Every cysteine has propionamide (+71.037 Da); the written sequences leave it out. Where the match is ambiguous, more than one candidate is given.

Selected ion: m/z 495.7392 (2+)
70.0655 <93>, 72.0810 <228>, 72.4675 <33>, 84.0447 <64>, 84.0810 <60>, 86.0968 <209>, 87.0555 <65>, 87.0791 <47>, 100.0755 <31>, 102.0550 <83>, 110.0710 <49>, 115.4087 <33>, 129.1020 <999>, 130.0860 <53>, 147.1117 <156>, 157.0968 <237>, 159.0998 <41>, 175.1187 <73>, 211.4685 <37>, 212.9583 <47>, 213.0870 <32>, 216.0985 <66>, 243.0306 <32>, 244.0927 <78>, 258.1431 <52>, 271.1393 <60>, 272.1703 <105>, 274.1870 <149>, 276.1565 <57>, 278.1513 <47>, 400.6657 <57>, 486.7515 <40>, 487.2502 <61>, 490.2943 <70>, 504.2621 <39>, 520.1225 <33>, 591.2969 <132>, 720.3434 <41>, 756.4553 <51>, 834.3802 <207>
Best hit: GVNESDIEK (confidence 99%)
Modifications: none
Elemental formula: C40H67N11O18
Mass error: -2.7 ppm
Explained intensity: 71%
Cleavages seen: 6 of 8
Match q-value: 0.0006
Taxon: Bos taurus
Measured neutral mass: 989.464 Da
Marked peaks:
mz,ion
147.1117,y1
276.1565,y2
504.2621,y4
591.2969,y5
720.3434,y6
834.3802,y7
157.0968,b2
271.1393,b3
130.0860,y1-NH3
258.1431,y2-H2O
129.1020,a2
216.0985,internal-NE-CO
244.0927,internal-NE
72.0810,imm V
84.0447,imm E-H2O
84.0810,imm K-NH3
86.0968,imm L/I
87.0555,imm N
102.0550,imm E

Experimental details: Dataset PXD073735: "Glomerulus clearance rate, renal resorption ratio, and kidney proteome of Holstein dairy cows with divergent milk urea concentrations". Source species: Bos taurus. Digestion enzyme: trypsin. The instrument in this experiment was Q Exactive HF.